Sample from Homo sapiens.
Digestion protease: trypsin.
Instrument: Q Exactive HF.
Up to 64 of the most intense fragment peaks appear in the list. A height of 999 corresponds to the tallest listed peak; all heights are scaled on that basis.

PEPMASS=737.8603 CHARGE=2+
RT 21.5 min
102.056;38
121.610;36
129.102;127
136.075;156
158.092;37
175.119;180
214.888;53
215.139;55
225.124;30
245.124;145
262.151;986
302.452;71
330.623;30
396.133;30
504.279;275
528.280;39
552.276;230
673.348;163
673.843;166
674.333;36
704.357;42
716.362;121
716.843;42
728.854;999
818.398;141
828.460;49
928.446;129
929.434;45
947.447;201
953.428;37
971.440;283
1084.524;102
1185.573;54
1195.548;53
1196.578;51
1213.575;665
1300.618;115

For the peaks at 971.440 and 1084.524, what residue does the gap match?
Peak-to-peak difference 113.084; matches leucine or isoleucine (L/I), residue mass 113.084.

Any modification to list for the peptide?
Yes. To be listed: deamidation on Q1.

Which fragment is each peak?
y1 = 175.119, y2 = 262.151, y4 = 504.279, y6 = 704.357, y7 = 818.398, y8 = 947.447, y9(2+) = 552.276, y11(2+) = 673.348, b4 = 528.280, b8 = 971.440, b9 = 1084.524, b10 = 1213.575, b11 = 1300.618, y1-NH3 = 158.092, y2-NH3 = 245.124, y8-H2O = 929.434, b2-H2O = 225.124, b8-H2O = 953.428, b10-H2O = 1195.548, a1 = 102.056, a2 = 215.139, a10 = 1185.573, precursor-H2O(2+) = 728.854

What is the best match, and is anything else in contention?
Q(+0.98)LERENAELESR
Confidence: 99%
Other candidates: nothing close

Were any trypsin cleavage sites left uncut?
1; cleavage was missed after R4.

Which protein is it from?
Keratin, type I cuticular Ha6 (KRT36, O76013), residues 113 to 124.

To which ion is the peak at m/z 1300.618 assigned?
The ion b11 gives the peak at m/z 1300.618; it corresponds to the first 11 residues (QLERENAELES), charge 1+.